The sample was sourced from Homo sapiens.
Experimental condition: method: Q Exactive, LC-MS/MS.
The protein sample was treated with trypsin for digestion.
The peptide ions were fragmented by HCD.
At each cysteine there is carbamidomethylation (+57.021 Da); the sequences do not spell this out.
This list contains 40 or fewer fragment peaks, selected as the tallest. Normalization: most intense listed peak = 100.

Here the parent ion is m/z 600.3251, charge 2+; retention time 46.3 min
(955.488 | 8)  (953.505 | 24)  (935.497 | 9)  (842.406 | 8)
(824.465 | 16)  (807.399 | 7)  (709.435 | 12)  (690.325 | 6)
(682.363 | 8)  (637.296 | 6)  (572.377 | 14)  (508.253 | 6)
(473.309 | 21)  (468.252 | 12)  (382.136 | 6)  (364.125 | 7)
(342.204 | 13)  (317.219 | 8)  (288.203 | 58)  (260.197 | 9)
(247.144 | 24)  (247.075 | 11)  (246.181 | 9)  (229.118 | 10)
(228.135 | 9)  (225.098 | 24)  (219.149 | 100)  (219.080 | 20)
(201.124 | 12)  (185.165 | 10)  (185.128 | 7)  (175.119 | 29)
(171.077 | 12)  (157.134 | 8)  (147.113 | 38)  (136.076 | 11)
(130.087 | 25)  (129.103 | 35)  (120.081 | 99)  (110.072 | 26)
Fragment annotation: a2 219.149 | imm F 120.081 | y1 147.113 | y1-H2O 129.103 | imm H 110.072 | y1-NH3 130.087 | y9 953.505 | b2 247.144 | y5 473.309 | y8 824.465 | y6 572.377 | y9-H2O^2 468.252 | y7 709.435 | int VE-CO 201.124 | int VE 229.118 | int GVA 228.135 | y9-H2O 935.497 | y2 246.181 | y3 317.219 | int EN(+0.98)H-H2O 364.125 | int EN(+0.98)H 382.136
Interpretation: FVEN(+0.98)HVGVAVK (near certain, 99%)
Chemical formula: C55H86N14O16 | Calculated monoisotopic mass: 1198.6346 Da | Mass error: +0.9 ppm | Cleavages seen: 8 of 10 | From protein: Adenylosuccinate synthetase isozyme 1 (ADSS1, Q8N142) | Residues: 432-442